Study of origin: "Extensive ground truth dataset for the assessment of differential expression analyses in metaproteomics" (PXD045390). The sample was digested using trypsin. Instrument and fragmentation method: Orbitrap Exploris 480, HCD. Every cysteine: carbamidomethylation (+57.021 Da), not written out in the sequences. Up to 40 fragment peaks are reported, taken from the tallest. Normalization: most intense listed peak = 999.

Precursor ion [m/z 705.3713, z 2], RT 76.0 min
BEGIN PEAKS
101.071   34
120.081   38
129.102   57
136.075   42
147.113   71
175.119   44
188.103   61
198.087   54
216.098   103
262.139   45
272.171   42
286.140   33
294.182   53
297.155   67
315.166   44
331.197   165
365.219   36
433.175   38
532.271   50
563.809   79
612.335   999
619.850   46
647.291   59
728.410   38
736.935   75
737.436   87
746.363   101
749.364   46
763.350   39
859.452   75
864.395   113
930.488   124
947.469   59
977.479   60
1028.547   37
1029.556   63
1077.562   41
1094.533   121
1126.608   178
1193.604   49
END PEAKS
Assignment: ADPPVAIVDGNVDK
Chance of being right: 99%
Mods: none; Chemical formula: C61H100N16O22; Matched intensity: 54%; Bonds covered: 9 of 13; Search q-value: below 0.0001; Measured neutral mass: 1408.728 Da; Residues the ladder does not order: A1-D2, V8-D9, G10-V12
Peak identities:
BEGIN PEAKS
101.071   34 "?"
120.081   38 "?"
129.102   57 "y1-H2O"
136.075   42 "?"
147.113   71 "y1"
175.119   44 "?"
188.103   61 "?"
198.087   54 "?"
216.098   103 "?"
262.139   45 "y2"
272.171   42 "?"
286.140   33 "?"
294.182   53 "internal PPV"
297.155   67 "?"
315.166   44 "?"
331.197   165 "?"
365.219   36 "internal PPVA"
433.175   38 "?"
532.271   50 "y5"
563.809   79 "y11 2+"
612.335   999 "y12 2+"
619.850   46 "?"
647.291   59 "?"
728.410   38 "?"
736.935   75 "?"
737.436   87 "?"
746.363   101 "y7"
749.364   46 "?"
763.350   39 "?"
859.452   75 "y8"
864.395   113 "?"
930.488   124 "y9"
947.469   59 "?"
977.479   60 "?"
1028.547   37 "?"
1029.556   63 "y10"
1077.562   41 "?"
1094.533   121 "?"
1126.608   178 "y11"
1193.604   49 "?"
END PEAKS
Probably co-isolated: NTVFDSDVTVPSK (2+, m/z 704.85): b2 216.098, b3 315.166, y3 331.197, y9 947.469, y10 1094.533, y11 1193.604